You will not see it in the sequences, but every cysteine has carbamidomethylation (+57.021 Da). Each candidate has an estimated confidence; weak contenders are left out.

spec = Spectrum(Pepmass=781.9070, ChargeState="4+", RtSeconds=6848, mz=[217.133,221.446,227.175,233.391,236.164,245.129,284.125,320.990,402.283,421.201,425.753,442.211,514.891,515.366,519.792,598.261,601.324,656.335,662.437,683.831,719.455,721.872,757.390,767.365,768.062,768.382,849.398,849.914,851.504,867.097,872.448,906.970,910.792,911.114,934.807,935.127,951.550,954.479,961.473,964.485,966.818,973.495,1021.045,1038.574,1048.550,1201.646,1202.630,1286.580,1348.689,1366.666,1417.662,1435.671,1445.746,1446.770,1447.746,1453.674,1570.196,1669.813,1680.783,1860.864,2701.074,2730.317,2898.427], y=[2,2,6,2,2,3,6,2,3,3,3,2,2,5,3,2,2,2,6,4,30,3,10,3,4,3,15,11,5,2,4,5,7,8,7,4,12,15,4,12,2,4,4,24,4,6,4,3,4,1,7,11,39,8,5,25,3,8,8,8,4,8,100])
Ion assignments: 402.283 y3 | 515.366 y4 | 662.437 y5 | 719.455 y6 | 425.753 y7²⁺ | 951.550 y8 | 1038.574 y9 | 519.792 y9²⁺ | 1201.646 y10 | 601.324 y10²⁺ | 1348.689 y11 | 1445.746 y12 | 872.448 y22³⁺ | 2730.317 y23 | 910.792 y23³⁺ | 2898.427 y25 | 966.818 y25³⁺ | 227.175 b2 | 964.485 y17-NH3²⁺ | 217.133 internal PF-CO | 245.129 internal PF | 284.125 internal PAD | 598.261 internal PADWQ
Candidates, best first:
1. LIPADWQSRLPNNSSPFYSTMGFLVRK [50%]
2. LLPADWQSRLPNNSSPFYSTMGFLVRK [50%]
Measured neutral mass: 3123.599 Da

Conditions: The sample analysed here came from Salmonella enterica subsp. enterica serovar Typhimurium str. 14028S. The study examines how Salmonella Typhimurium adapts its proteome to growth outside the host, combining nutrient-rich (LB) or minimal (PCN) medium with growth temperatures from 8 °C to 37 °C. Whole-cell lysates of wild-type cultures at late-log phase were analysed by label-free quantification, with three biological replicates per condition. Each lower temperature was compared with 37 °C in the same medium. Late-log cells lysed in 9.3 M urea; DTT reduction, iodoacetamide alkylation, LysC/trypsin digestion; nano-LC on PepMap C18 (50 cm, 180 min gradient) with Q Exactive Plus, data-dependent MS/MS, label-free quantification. Recorded for this sample: strain: 14028s (NCTC 12023); genotype: wild type; material: whole cell lysate; treatment: growth temperature 20 °C; medium: LB medium. For digestion, trypsin was used.